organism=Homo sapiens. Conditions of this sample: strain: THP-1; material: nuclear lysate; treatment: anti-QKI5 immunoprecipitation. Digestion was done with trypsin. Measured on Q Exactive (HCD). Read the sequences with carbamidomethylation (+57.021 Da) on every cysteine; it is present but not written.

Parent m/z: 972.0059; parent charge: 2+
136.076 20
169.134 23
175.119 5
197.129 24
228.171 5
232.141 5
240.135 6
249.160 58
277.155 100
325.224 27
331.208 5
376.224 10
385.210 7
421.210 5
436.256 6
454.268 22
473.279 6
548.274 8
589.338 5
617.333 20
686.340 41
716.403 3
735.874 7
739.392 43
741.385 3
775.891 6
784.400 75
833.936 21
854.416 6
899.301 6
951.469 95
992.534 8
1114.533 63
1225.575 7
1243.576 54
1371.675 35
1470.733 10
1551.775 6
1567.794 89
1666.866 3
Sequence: LYVPVKEYPDFNFVGR
How sure: confident
Modifications: none
Elemental formula: C94H135N21O24
Theoretical neutral mass: 1941.9989 Da
Mass error: -0.8 ppm
Intensity explained: 94%
Cleavages seen: 12 of 15
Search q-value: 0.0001
From protein: KH domain-containing RNA-binding protein QKI (QKI, Q96PU8)
Position in protein: 86-101
Organism: Homo sapiens
Observed mass: 1941.997 Da
Stretches of unproven order: L1-Y2, F11-F13
What each peak is:
- y1, 175.119
- y2, 232.141
- y3, 331.208
- y6, 739.392
- y7, 854.416
- y8, 951.469
- y9, 1114.533
- y10, 1243.576
- y11, 1371.675
- y11²⁺, 686.340
- y12, 1470.733
- y12²⁺, 735.874
- y13, 1567.794
- y13²⁺, 784.400
- y14, 1666.866
- y14²⁺, 833.936
- b2, 277.155
- b3, 376.224
- b4, 473.279
- y10-H2O, 1225.575
- y13-NH3²⁺, 775.891
- a2, 249.160
- internal VP-CO, 169.134
- internal VP, 197.129
- internal VK, 228.171
- internal PVK, 325.224
- internal KEY, 421.210
- internal PVKE, 454.268
- internal PVKEY, 617.333
- imm Y, 136.076